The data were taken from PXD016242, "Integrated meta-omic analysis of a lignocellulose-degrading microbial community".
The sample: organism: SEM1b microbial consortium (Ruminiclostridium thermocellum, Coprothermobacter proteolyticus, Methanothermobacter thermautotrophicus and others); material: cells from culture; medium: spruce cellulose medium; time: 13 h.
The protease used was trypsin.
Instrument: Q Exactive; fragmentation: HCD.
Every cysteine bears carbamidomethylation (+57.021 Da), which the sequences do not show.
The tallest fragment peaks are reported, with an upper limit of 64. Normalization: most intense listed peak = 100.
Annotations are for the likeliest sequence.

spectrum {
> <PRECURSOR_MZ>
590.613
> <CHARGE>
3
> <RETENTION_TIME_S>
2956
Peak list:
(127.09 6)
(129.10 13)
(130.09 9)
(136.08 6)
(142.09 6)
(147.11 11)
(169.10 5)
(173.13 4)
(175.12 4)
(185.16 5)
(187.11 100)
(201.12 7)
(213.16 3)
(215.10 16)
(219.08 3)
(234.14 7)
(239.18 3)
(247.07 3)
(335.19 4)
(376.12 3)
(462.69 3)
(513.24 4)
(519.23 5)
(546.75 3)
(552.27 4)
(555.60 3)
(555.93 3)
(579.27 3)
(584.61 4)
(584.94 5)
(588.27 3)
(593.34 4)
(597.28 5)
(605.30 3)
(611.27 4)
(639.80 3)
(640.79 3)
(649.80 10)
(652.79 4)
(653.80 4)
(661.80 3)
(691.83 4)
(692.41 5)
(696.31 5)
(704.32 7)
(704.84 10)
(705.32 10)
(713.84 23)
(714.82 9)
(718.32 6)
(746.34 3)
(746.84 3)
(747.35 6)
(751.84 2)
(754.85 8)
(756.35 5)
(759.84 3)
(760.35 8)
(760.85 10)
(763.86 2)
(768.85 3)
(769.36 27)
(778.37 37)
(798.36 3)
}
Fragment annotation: none
Top hit: unidentified
Measured neutral mass: 1768.817 Da